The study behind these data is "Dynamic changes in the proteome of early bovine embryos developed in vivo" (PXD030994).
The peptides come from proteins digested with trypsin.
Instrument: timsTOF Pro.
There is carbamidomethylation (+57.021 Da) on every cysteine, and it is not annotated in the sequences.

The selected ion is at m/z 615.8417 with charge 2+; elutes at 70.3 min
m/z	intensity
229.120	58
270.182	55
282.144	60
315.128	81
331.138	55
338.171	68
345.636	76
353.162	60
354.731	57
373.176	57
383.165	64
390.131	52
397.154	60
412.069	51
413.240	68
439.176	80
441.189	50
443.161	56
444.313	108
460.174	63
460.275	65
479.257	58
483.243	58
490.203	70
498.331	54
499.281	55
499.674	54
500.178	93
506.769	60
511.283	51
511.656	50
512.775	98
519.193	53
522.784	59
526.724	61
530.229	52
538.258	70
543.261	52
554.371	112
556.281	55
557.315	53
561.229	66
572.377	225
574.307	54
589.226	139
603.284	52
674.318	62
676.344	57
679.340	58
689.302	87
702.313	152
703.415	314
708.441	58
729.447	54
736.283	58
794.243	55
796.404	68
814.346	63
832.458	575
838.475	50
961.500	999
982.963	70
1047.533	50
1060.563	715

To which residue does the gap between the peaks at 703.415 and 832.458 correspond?
The separation is 129.043, consistent with glutamate (E) at residue mass 129.043.

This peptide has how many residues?
Its length is 11 residues.

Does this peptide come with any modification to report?
No reportable modification.

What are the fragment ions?
444.313 [y4+] | 572.377 [y5+ +Q] | 703.415 [y6+ +M] | 832.458 [y7+ +E] | 961.500 [y8+ +E] | 1060.563 [y9+ +V] | 270.182 [b3+ +AVV] | 229.120 [int(VE)] | 390.131 [int(EEM)]

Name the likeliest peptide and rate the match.
AVVEEMQALLK
Confidence in the match: near certain

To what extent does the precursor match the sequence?
From the calculated m/z, 615.8418, an error of -0.1 ppm follows.

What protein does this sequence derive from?
Transducin beta-like protein 2 (TBL2, Q0P5H6), residues 406 to 416.

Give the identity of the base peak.
The peak at m/z 961.500 is y8+: the last 8 residues (EEMQALLK), charge 1+.

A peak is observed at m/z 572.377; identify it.
The peak at m/z 572.377 belongs to y5+, i.e. the last 5 residues (QALLK), charge 1+.